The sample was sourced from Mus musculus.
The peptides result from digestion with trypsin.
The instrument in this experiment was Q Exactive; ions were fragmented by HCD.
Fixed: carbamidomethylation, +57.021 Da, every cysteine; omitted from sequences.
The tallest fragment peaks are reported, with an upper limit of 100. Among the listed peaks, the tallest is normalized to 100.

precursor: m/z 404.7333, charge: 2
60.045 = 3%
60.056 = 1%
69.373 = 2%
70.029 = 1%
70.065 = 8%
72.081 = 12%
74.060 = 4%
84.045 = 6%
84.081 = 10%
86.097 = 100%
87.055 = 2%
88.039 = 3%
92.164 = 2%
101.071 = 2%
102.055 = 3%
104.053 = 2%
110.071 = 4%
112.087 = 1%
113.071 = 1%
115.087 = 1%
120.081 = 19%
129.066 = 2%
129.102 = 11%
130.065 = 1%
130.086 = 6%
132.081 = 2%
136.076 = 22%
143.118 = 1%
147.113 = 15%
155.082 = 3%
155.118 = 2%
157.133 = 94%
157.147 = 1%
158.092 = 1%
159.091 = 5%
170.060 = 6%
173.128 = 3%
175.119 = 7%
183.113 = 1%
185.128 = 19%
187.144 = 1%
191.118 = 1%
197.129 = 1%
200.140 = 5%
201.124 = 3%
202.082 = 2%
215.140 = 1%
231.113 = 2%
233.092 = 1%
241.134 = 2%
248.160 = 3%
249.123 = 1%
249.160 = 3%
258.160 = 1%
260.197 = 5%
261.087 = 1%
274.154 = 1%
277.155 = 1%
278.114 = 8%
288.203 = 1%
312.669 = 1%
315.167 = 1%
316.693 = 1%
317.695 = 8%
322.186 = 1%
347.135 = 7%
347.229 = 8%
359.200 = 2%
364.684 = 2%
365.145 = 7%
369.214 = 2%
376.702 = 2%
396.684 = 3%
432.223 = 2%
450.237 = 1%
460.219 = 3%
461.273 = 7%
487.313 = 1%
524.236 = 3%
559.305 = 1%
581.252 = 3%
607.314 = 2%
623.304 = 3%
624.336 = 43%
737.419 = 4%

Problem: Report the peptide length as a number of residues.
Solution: Its length is 7 residues.

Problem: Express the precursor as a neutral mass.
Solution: In daltons, 807.452, from (m/z − 1.00728) × 2.

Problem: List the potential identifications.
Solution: ALYNSIK
Assignment confidence: confident, 99%

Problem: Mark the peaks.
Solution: 147.113 [y1 +K] | 260.197 [y2 +I] | 347.229 [y3 +S] | 461.273 [y4 +N] | 624.336 [y5 +Y] | 312.669 [y5^2] | 737.419 [y6 +L] | 369.214 [y6^2] | 185.128 [b2 +AL] | 129.102 [y1-H2O] | 130.086 [y1-NH3] | 607.314 [y5-NH3] | 157.133 [a2] | 173.128 [internal SI-CO] | 183.113 [internal SI-H2O] | 201.124 [internal SI] | 202.082 [internal NS] | 249.160 [internal LY-CO] | 277.155 [internal LY] | 278.114 [internal YN] | 315.167 [internal NSI] | 347.135 [internal YNS-H2O] | 365.145 [internal YNS] | 60.045 [imm(S)] | 84.081 [imm(K-NH3)] | 86.097 [imm(L/I)] | 87.055 [imm(N)] | 136.076 [imm(Y)]